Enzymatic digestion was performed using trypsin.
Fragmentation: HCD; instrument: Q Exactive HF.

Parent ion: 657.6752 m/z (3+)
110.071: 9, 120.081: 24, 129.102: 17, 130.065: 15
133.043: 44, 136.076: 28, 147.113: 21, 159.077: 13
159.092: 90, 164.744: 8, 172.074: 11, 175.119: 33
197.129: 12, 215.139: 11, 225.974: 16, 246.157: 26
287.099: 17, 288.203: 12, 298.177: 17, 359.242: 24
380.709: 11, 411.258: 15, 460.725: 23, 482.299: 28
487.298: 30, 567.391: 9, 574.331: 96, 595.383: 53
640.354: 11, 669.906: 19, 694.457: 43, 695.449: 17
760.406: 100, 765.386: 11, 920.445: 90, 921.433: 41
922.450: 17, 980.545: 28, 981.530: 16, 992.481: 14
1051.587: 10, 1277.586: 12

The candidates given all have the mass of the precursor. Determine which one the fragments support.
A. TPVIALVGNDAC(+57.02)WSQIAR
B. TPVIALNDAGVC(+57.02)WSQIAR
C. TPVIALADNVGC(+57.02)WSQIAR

A, TPVIALVGNDAC(+57.02)WSQIAR. b and y ions that find a matching peak: 17 for A, 14 for B and 14 for C.

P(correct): 0.99
Interpreted peaks: imm C(cam) = 133.043 | imm W = 159.092 | GN internal = 172.074 | y_1+ = 175.119 | PV internal = 197.129 | y_2+ = 246.157 | GND internal = 287.099 | b_3+ = 298.177 | y_3+ = 359.242 | y_6++ = 380.709 | b_4+ = 411.258 | y_7++ = 460.725 | b_5+ = 482.299 | y_4+ = 487.298 | a_6+ = 567.391 | y_5+ = 574.331 | b_6+ = 595.383 | b_7+ = 694.457 | y_6+ = 760.406 | y_7+ = 920.445 | b_10+ = 980.545 | b_11+ = 1051.587 | y_11+ = 1277.586